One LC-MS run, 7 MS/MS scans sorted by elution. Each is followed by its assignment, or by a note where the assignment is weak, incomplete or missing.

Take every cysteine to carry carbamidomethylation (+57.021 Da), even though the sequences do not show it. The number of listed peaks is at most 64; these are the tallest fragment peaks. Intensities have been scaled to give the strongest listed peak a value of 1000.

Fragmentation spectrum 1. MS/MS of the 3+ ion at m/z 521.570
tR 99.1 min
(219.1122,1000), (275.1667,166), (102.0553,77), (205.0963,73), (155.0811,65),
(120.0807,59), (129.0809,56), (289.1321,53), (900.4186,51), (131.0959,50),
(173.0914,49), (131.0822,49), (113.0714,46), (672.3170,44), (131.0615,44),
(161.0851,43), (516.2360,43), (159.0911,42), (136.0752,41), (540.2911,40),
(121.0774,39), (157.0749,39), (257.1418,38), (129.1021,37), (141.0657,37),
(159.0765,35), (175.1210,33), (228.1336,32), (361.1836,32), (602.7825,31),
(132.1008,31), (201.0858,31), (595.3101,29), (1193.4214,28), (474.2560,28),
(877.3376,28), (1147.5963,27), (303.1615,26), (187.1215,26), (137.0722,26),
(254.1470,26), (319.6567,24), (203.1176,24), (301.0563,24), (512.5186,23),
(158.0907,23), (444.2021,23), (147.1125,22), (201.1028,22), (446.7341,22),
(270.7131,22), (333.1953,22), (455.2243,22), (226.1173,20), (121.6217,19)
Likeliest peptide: GTEATAMDIVEHCK selected as M+1
Assignment confidence: 85%
Chemical formula: C63H104N18O24S2
Matched intensity: 15%
Cleavages seen: 6 of 13
Species: Physcomitrium patens
Precursor neutral mass: 1561.688 Da (M+1 peak)
Peak labels: y1 (147.1125), y3 (444.2021), y5 (672.3170), y7 (900.4186), y8 2+ (516.2360), b2 (159.0765), y1-H2O (129.1021), y2-H2O (289.1321), b2-H2O (141.0657), a2 (131.0822), Imm-E (102.0553)

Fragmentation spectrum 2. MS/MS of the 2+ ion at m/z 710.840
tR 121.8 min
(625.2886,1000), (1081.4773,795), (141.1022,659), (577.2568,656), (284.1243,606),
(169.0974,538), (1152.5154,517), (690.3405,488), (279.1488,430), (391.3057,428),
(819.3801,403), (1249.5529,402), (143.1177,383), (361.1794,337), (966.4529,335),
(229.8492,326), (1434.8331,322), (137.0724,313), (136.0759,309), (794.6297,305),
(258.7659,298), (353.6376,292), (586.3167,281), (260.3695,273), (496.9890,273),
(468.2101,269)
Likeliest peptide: AVPADFEITDGER selected as M+1
Assignment confidence: 99%
Chemical formula: C61H94N16O23
Matched intensity: 63%
Cleavages seen: 8 of 12
Species: Physcomitrium patens
Precursor neutral mass: 1419.665 Da (M+1 peak)
Peak labels: y3 (361.1794), y5 (577.2568), y6 (690.3405), y7 (819.3801), y8 (966.4529), y9 (1081.4773), y10 (1152.5154), y11 (1249.5529), y11 2+ (625.2886), a2 (143.1177), int. PA-CO (141.1022), int. PA (169.0974), int. PAD (284.1243)

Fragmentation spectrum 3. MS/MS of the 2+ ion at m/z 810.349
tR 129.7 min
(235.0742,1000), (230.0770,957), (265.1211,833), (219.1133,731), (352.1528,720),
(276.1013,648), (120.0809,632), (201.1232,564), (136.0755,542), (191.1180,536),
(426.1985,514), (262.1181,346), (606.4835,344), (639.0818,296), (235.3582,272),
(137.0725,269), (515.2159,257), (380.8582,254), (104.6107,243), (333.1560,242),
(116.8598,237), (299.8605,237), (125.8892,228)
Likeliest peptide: AFNPTQSEETYSM(ox)V
Assignment confidence: 90%
Chemical formula: C69H102N16O27S
Matched intensity: 59%
Cleavages seen: 5 of 13
Species: Physcomitrium patens
Precursor neutral mass: 1618.683 Da
Peak labels: y2 (265.1211), y3 (352.1528), y4 (515.2159), b2 (219.1133), b3 (333.1560), y2-CH4SO (201.1232), a2 (191.1180), int. SM(ox) (235.0742), int. FN (262.1181), Imm-F (120.0809), Imm-Y (136.0755)

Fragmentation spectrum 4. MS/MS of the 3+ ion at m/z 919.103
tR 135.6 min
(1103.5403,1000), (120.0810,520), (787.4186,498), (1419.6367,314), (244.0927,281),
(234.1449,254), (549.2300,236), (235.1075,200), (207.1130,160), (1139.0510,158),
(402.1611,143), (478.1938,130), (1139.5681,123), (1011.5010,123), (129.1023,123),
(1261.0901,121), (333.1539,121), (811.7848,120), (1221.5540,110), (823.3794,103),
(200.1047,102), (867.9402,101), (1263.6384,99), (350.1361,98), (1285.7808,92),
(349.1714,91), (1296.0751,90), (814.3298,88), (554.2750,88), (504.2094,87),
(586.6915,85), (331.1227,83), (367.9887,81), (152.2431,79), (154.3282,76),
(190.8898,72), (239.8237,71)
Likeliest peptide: FSDQAPSASEPTRPYFADPELVDSK selected as M+1
Assignment confidence: 90%
Chemical formula: C122H180N30O43
Matched intensity: 71%
Cleavages seen: 9 of 24
Species: Physcomitrium patens
Precursor neutral mass: 2754.287 Da (M+1 peak)
Peak labels: y2 (234.1449), y3 (349.1714), y7 (787.4186), y15 2+ (867.9402), y18 2+ (1011.5010), y20 2+ (1103.5403), y21 2+ (1139.0510), b2 (235.1075), b3 (350.1361), b4 (478.1938), b5 (549.2300), b23 2+ (1261.0901), y1-H2O (129.1023), b24-NH3 2+ (1296.0751), a2 (207.1130), int. QA (200.1047), int. DQ (244.0927), int. SDQ (331.1227), int. SDQA (402.1611), Imm-F (120.0810)

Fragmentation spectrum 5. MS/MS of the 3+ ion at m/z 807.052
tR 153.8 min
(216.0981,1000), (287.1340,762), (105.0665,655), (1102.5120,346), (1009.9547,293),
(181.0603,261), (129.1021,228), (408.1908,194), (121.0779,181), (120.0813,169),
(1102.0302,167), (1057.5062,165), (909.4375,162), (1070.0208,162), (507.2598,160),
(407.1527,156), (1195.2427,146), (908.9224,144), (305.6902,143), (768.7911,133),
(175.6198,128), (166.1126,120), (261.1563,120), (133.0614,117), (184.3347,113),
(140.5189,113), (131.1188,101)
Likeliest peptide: SQALSDFYDQWKEEALVM(ox)NK selected as M+1
Assignment confidence: 90%
Chemical formula: C107H160N26O36S
Matched intensity: 58%
Cleavages seen: 7 of 19
Species: Physcomitrium patens
Precursor neutral mass: 2418.134 Da (M+1 peak)
Peak labels: y2 (261.1563), y3 (408.1908), y4 (507.2598), y14 2+ (908.9224), y16 2+ (1009.9547), y18 2+ (1102.0302), b2 (216.0981), b3 (287.1340), y1-H2O (129.1021), y17-H2O 2+ (1057.5062), y18-CH4SO 2+ (1070.0208), int. YDQ (407.1527), Imm-F (120.0813)

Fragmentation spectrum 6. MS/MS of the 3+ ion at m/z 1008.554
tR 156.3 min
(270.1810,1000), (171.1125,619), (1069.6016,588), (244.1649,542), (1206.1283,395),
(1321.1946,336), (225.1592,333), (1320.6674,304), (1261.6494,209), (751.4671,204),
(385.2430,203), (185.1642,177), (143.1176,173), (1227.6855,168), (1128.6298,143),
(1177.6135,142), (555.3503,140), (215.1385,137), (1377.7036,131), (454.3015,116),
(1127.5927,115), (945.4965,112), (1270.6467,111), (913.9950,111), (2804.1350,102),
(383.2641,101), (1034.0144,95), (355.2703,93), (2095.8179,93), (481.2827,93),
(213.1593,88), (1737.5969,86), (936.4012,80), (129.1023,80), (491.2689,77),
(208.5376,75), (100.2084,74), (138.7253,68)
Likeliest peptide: VAVITQGTDPTIVAEDGKVTEFPVTPIPK selected as M+1
Assignment confidence: 85%
Chemical formula: C137H224N32O44
Matched intensity: 76%
Cleavages seen: 13 of 28
Species: Physcomitrium patens
Precursor neutral mass: 3022.640 Da (M+1 peak)
Peak labels: y2 (244.1649), y4 (454.3015), y5 (555.3503), y7 (751.4671), y10 (1128.6298), y11 (1227.6855), y17 2+ (913.9950), y20 2+ (1069.6016), y22 2+ (1177.6135), y23 2+ (1206.1283), y25 2+ (1320.6674), b2 (171.1125), b3 (270.1810), b4 (383.2641), y1-H2O (129.1023), y24-NH3 2+ (1261.6494), b22-H2O 2+ (1127.5927), a2 (143.1176), a4 (355.2703), int. VI-CO (185.1642), int. VI (213.1593), int. IT (215.1385), int. AVIT (385.2430)

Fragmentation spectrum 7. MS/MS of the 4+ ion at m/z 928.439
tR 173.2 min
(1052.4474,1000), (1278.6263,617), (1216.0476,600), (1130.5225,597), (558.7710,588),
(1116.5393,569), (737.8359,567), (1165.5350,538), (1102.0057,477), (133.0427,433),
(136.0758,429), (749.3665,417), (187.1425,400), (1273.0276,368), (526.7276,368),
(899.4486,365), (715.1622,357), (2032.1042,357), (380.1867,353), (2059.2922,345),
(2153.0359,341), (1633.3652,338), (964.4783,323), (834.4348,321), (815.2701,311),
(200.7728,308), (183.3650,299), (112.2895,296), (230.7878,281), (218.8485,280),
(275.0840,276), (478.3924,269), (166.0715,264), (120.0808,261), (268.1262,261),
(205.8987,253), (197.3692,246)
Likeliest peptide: IVDHYTYCILGDGCNMEGISNEAASLAGHWGLGK selected as M+2
Assignment confidence: 55%
Could also be: IVDHYTYCILGDGCN(deam)MEGISNEAASLAGHWGLGK selected as M+1 (confidence 5%)
The 1 Da shift has two readings: isotope or deamidation.
Precursor neutral mass: 3709.727 Da (M+2 peak)
Peak labels (first sequence): y15 2+ (749.3665), y17 2+ (834.4348), y19 2+ (964.4783), y24 2+ (1216.0476), b8 (1052.4474), b8 2+ (526.7276), b9 (1165.5350), b10 (1278.6263), Imm-C(cam) (133.0427), Imm-Y (136.0758)

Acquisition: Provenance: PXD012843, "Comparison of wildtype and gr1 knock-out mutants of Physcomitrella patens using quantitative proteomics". Organism: Physcomitrium patens. Conditions of this sample: material: protonema; treatment: high light; time: 1 h; mixed genotypes: wild type background (plastid roGFP2 sensor line) and gr1 knockout. enzyme=trypsin. MS instrument: Q Exactive | fragmentation: HCD.